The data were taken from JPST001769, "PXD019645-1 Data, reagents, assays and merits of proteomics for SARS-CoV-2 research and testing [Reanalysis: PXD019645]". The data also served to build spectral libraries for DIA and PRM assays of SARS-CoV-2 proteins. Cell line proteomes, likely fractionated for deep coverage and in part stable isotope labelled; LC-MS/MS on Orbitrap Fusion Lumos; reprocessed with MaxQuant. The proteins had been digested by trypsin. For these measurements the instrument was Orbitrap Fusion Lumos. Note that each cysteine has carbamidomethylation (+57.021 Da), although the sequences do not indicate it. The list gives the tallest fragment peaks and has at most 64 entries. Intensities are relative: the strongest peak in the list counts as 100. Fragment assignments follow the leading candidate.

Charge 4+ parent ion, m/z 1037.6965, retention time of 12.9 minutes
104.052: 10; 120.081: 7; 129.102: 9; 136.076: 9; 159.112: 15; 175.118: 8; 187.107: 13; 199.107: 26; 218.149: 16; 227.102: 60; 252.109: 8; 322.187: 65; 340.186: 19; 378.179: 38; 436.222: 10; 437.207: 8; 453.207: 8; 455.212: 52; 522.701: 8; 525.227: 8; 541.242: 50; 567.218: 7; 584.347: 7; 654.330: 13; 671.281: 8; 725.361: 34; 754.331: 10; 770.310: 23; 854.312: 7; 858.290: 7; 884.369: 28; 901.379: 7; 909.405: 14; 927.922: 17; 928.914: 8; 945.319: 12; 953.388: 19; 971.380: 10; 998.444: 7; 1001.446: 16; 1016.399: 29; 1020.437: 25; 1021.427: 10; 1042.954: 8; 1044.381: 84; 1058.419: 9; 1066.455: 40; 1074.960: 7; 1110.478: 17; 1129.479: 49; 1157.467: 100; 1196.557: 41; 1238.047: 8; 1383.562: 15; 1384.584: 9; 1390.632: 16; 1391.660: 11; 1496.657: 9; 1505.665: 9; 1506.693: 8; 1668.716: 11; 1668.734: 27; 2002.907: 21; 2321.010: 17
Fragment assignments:
218.149	y2 +AK
378.179	y3 +C
541.242	y4 +Y
654.330	y5 +L
725.361	y6 +A
1196.557	y11
1390.632	y13 +GH
1505.665	y14 +D
1668.734	y15 +Y
927.922	y17(2+) +SV
1001.446	y18(2+) +F
1074.960	y19(2+) +M(+15.99)
1110.478	y20(2+) +A
2321.010	y21 +T
187.107	b2 +VS
770.310	b7
1044.381	b9 +NC
522.701	b9(2+)
1157.467	b10 +I
1383.562	b12 +PE
1496.657	b13 +L
129.102	y1-H2O
1066.455	y19-NH3(2+)
159.112	a2
1129.479	a10
199.107	int(PE-CO)
227.102	int(PE)
252.109	int(HN)
340.186	int(IPE)
455.212	int(PELD)
671.281	int(PELDSE)
104.052	M immonium
120.081	F immonium
136.076	Y immonium
Likeliest peptide: VSMEDAHNCIPELDSETAM(+15.99)FSVYDGHGGEEVALYCAK
Reliability: 99%
Modifications: oxidation on M19
Backbone bonds with an ion: 20 of 36
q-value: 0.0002
Observed mass: 4146.757 Da